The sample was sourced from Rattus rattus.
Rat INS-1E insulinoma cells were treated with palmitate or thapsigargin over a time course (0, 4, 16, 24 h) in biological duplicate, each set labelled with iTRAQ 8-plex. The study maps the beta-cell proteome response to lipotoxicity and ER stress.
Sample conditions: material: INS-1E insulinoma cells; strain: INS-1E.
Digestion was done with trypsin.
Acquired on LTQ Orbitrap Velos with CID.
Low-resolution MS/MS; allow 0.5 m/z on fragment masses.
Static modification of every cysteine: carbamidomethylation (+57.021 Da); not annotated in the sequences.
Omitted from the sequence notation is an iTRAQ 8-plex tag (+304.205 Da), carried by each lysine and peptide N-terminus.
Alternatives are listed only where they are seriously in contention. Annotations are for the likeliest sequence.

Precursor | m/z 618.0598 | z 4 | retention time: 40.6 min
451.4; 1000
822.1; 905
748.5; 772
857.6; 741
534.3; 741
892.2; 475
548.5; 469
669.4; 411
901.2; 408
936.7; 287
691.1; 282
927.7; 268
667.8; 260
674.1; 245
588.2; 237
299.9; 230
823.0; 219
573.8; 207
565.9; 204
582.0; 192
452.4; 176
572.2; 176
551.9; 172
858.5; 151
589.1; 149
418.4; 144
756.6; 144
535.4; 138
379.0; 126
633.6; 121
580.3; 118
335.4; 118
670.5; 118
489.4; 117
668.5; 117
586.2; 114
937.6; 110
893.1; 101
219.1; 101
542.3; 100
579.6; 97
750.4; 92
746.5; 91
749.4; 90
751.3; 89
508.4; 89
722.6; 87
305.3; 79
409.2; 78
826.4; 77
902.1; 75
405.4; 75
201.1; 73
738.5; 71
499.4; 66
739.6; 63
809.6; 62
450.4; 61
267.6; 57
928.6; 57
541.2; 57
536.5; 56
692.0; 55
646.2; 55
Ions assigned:
y1 +K: 451.4
y2 2+ +M(+15.99): 299.9
y3 +A: 669.4
y3 2+: 335.4
y4 2+ +S: 379.0
b1 +L: 418.4
b2 +A: 489.4
b4 +EQ: 746.5
b8 2+: 633.6
b9 2+ +D: 691.1
b10 2+ +D: 748.5
b11 2+ +M(+15.99): 822.1
b12 2+ +A: 857.6
b13 2+ +S: 901.2
b14 2+ +A: 936.7
y2-H2O: 580.3
y4-H2O: 738.5
y5-H2O: 809.6
b13-H2O 2+: 892.2
b7 2+ or y11 3+: 551.9
y1 isotope: 452.4
y3 isotope: 670.5
Putative IDs:
- LAEQAERYDDM(+15.99)ASAM(+15.99)K, 99%
Mods: oxidation on M11 and oxidation on M15; Calculated monoisotopic mass: 2468.2137 Da; Mass error: -1.5 ppm; Backbone bonds with an ion: 11 of 15; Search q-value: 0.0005; From protein: 14-3-3 protein eta (Ywhah, P68511); Protein positions: 13-28